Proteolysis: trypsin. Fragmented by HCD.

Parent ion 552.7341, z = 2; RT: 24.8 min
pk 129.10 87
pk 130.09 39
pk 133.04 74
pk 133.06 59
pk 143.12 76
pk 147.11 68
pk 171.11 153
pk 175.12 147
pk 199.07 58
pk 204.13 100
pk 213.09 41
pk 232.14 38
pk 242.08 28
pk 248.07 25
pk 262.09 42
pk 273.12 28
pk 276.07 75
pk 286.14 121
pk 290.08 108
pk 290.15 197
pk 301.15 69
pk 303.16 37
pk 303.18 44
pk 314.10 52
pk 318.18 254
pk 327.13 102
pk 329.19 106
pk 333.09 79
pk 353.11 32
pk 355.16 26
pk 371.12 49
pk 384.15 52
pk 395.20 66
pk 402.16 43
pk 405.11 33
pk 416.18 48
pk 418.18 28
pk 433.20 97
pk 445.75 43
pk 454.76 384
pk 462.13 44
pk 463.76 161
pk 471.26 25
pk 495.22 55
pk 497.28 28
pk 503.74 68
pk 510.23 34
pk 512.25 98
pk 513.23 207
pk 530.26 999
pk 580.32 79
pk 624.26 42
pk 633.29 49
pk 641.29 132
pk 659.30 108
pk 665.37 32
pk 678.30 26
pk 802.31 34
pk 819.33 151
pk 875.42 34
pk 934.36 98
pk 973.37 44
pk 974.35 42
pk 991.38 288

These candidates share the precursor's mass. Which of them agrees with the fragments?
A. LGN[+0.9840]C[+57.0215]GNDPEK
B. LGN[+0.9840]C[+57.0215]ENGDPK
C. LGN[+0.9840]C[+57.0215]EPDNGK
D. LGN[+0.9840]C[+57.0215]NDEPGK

Choose C, LGN[+0.9840]C[+57.0215]EPDNGK.

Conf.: near certain
Fragment matches: y1-H2O 129.10; y1-NH3 130.09; imm C(cam) 133.04; a2 143.12; y1 147.11; b2 171.11; y2 204.13; int. PD 213.09; int. N[+0.9840]C[+57.0215]-CO 248.07; int. C[+57.0215]E-CO 262.09; int. N[+0.9840]C[+57.0215] 276.07; b3 286.14; int. C[+57.0215]E 290.08; y3-NH3 301.15; y3 318.18; int. PDN 327.13; int. GN[+0.9840]C[+57.0215] 333.09; int. PDNG 384.15; int. N[+0.9840]C[+57.0215]E 405.11; y4-NH3 416.18; y4 433.20; int. GN[+0.9840]C[+57.0215]E 462.13; y5-H2O 512.25; y5-NH3 513.23; y5 530.26; y6-H2O 641.29; y6 659.30; y7-NH3 802.31; y7 819.33; y8 934.36; y9-H2O 973.37; y9-NH3 974.35; y9 991.38